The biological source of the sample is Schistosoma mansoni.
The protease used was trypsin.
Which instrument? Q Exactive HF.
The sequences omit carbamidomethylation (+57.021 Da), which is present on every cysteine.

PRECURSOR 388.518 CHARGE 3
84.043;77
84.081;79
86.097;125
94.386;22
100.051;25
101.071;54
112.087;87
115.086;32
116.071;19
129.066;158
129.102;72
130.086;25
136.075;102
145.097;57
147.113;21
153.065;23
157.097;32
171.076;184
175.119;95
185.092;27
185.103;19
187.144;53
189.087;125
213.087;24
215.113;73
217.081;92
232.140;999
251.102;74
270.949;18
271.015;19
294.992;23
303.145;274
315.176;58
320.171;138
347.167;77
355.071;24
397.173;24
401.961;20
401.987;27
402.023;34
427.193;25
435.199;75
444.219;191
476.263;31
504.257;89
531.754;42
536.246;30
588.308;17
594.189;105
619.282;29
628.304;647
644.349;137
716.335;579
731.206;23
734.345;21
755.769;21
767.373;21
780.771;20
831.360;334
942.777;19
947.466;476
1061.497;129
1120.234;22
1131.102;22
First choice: TDYRPSPDGR, probability 0.99
PTMs: none | Matched intensity: 53% | Cleavages seen: 7 of 9 | From protein: long-chain-fatty-acid--CoA ligase (A0A3Q0KJU6) | Protein's organism: Schistosoma mansoni | Measured neutral mass: 1162.532 Da | Order not fixed by the main ion series: Y3-R4, P5-S6
Peak assignments:
112.087 → immonium R-NH3
136.075 → immonium Y
157.097 → int(PS-CO)
175.119 → y1
185.092 → int(PS)
189.087 → a2
213.087 → int(PD)
215.113 → y2-NH3
217.081 → b2
232.140 → y2
320.171 → int(YR)
347.167 → y3
397.173 → int(PSPD)
427.193 → y4-NH3
435.199 → int(DYR)
444.219 → y4
504.257 → int(YRPS)
531.754 → y9^2
536.246 → b4
628.304 → y6
767.373 → y7-NH3
947.466 → y8